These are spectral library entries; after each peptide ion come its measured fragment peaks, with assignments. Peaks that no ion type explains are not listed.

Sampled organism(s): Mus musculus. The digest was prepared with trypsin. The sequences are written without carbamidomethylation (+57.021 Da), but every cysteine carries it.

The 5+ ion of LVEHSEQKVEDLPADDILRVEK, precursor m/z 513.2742
102.055 = 23 (immonium E)
110.071 = 38 (immonium H)
129.102 = 94 (y1-18)
130.086 = 29 (y1-17)
141.102 = 21 (internal PA-28)
147.113 = 42 (y1)
169.097 = 16 (internal PA)
185.165 = 48 (a2)
201.124 = 33 (internal VE-28)
213.160 = 16 (b2)
217.081 = 21 (internal SE)
229.118 = 17 (internal VE)
258.144 = 11 (y2-18)
267.109 = 14 (internal EH)
284.124 = 13 (internal PAD)
344.145 = 12 (internal VED)
379.250 = 20 (y6^2+)
385.883 = 64 (y10^3+)
399.148 = 24 (internal PADD)
436.764 = 13 (y7^2+)
494.278 = 26 (y8^2+)
529.794 = 43 (y9^2+)
578.322 = 100 (y10^2+)
590.301 = 14 (b10^2+)
625.318 = 14 (internal PADDIL)
644.412 = 32 (y5)
647.817 = 63 (b11^2+)
677.321 = 42 (b6-18)
695.352 = 16 (b12-18^2+)
704.363 = 13 (b12^2+)
757.495 = 14 (y6)
823.400 = 19 (b7)
872.521 = 15 (y7)
987.548 = 25 (y8)
1058.580 = 15 (y9)
Posterior probability: 99%

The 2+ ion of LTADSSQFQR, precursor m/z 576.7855
101.071 = 8 (immonium Q)
120.081 = 5 (immonium F)
145.097 = 12 (internal TA-28)
155.081 = 7 (internal TA-18)
158.092 = 4 (y1-17)
159.076 = 3 (internal AD-28)
173.092 = 11 (internal TA)
175.119 = 27 (y1)
187.071 = 5 (internal AD)
187.144 = 52 (a2)
197.128 = 35 (b2-18)
203.066 = 3 (internal DS)
215.139 = 31 (b2)
268.165 = 12 (b3-18)
286.149 = 3 (y2-17)
288.119 = 7 (internal TAD)
303.178 = 7 (y2)
401.203 = 3 (b4)
433.219 = 3 (y3-17)
450.246 = 12 (y3)
568.275 = 7 (prec-17^2+)
665.334 = 21 (y5)
735.339 = 3 (y6-17)
752.367 = 56 (y6)
849.385 = 3 (y7-18)
850.368 = 3 (y7-17)
867.395 = 55 (y7)
921.411 = 3 (y8-17)
938.432 = 100 (y8)
1021.473 = 5 (y9-18)
1039.479 = 33 (y9)
Posterior probability: 99%

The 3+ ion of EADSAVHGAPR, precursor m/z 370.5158
102.055 = 12 (a1)
110.072 = 84 (immonium H)
112.087 = 8 (immonium R-17)
141.065 = 6 (internal SA-18)
158.092 = 8 (y1-17)
159.076 = 7 (internal SA)
173.092 = 12 (a2)
175.072 = 11 (internal DS-28)
175.119 = 40 (y1)
183.076 = 29 (b2-18)
185.055 = 7 (internal DS-18)
203.066 = 6 (internal DS)
237.135 = 7 (internal VH)
255.145 = 9 (y2-17)
256.092 = 24 (internal ADS-18)
269.148 = 100 (y5^2+)
272.171 = 10 (y2)
274.103 = 13 (internal ADS)
298.100 = 6 (b3-18)
318.682 = 22 (y6^2+)
343.209 = 7 (y3)
354.202 = 16 (y7^2+)
397.717 = 35 (y8^2+)
400.230 = 75 (y4)
446.226 = 15 (y9-18^2+)
455.230 = 30 (y9^2+)
537.288 = 71 (y5)
636.358 = 12 (y6)
Posterior probability: 99%

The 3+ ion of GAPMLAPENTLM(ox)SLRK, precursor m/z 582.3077
101.071 = 39 (a2)
129.102 = 50 (y1-18)
130.086 = 16 (y1-17)
147.113 = 35 (y1)
303.214 = 25 (y2)
342.185 = 24 (internal PML)
413.222 = 18 (internal APML)
503.331 = 14 (y4)
539.621 = 18 (y14^3+)
570.820 = 29 (y10-64^2+)
586.363 = 19 (y5-64)
593.815 = 12 (y10-18^2+)
594.303 = 27 (y10-17^2+)
602.821 = 100 (y10^2+)
632.354 = 28 (y5-18)
638.338 = 49 (b7)
650.362 = 31 (y5)
686.375 = 13 (y12-17^2+)
694.877 = 28 (y12^2+)
760.395 = 19 (y13^2+)
763.444 = 13 (y6)
1204.634 = 18 (y10)
Posterior probability: 99%